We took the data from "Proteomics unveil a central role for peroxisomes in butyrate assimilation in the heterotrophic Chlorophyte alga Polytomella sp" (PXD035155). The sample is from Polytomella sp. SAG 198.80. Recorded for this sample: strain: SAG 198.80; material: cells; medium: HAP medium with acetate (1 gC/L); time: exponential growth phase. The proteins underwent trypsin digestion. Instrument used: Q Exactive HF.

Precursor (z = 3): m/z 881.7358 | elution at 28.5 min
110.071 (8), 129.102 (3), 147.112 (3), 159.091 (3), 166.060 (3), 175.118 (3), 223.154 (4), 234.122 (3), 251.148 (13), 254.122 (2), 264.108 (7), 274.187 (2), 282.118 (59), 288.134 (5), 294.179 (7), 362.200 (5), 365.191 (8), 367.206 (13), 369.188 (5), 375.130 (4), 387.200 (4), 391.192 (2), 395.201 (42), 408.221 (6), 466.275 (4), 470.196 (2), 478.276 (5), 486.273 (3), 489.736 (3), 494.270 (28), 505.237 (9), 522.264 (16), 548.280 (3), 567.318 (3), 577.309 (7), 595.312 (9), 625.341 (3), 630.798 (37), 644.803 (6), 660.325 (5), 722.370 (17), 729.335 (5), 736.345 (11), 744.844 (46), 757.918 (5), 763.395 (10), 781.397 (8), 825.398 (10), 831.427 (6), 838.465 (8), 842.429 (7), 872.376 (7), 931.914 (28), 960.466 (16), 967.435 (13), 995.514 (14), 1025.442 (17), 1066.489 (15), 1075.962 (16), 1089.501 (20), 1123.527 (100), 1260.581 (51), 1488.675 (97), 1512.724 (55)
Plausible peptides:
1. SGHIVTWVC[Carbamidomethyl]DPMHGNTETVNNFK (99%)
Modified residues: carbamidomethylation on C9; Calculated mass: 2642.2006 Da; Intensity explained: 68%; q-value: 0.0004; Measured neutral mass: 2642.186 Da; Order not fixed by the main ion series: S1-H3, V8-D10, P11-M12, G14-E17, T18-V19
Peaks accounted for: 1123.53 y10; 1488.68 y13; 282.12 b3; 1260.58 y11; 744.84 y13++; 395.20 b4; 630.80 y11++; 494.27 b5; 931.91 y16++; 722.37 y6; 522.26 y4; 367.21 a4; 595.31 b6; 505.24 y4-NH3; 781.40 b7; 110.07 imm. H; 294.18 y2; 577.31 b6-H2O; 264.11 b3-H2O; 408.22 y3; 288.13 internal TW; 369.19 internal VTW-H2O; 387.20 internal VTW; 375.13 internal VC[Carbamidomethyl]D; 466.28 a5; 147.11 y1; 567.32 a6; 129.10 y1-H2O; 159.09 imm. W; 391.19 y3-NH3; 254.12 a3
Likely interfering peptide: IHNLFTHDFYLSQK/2 at m/z 881.95, with 251.15 b2; 362.20 y3; 365.19 b3; 478.28 b4; 625.34 b5